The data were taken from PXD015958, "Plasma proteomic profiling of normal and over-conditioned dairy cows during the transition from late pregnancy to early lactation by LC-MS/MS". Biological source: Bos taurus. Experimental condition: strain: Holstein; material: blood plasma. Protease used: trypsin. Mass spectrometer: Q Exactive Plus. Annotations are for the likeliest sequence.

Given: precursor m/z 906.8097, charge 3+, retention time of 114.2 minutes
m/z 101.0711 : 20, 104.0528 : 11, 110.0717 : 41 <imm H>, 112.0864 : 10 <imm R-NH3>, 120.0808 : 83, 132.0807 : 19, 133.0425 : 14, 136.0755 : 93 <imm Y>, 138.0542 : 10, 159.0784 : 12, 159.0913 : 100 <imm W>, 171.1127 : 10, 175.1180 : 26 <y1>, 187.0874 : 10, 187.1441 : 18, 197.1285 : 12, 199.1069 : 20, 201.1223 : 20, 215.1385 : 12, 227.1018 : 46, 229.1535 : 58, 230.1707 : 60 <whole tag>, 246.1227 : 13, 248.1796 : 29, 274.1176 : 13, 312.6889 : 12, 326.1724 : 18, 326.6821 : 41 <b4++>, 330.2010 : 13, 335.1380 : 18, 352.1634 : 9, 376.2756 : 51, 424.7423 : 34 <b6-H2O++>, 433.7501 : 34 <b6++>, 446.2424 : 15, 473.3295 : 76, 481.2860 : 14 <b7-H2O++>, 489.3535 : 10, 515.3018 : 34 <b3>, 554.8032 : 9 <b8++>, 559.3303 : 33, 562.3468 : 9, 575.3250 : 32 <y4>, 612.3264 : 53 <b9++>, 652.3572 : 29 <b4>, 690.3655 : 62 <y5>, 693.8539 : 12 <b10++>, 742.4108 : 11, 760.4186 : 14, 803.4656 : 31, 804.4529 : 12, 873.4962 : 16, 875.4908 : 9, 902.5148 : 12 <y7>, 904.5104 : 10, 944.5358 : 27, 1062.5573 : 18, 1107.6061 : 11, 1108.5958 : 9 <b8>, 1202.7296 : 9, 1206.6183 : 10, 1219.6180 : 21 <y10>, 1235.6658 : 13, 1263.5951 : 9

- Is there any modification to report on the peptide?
  Yes (a TMT 6/10/11-plex tag on the N-terminus).

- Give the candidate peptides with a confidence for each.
  [TMT6plex]-IGDHLTLEDYLTTDLVDTWLR
How sure: 99%

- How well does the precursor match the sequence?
  Error -1.6 ppm vs. calculated m/z 906.8111.

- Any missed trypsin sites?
  No missed cleavages.

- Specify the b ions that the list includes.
  b3, b4, b6, b8, b9 and b10.

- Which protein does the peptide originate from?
  SERPINA10 protein (SERPINA10, A5PJ69), residues 314 to 334.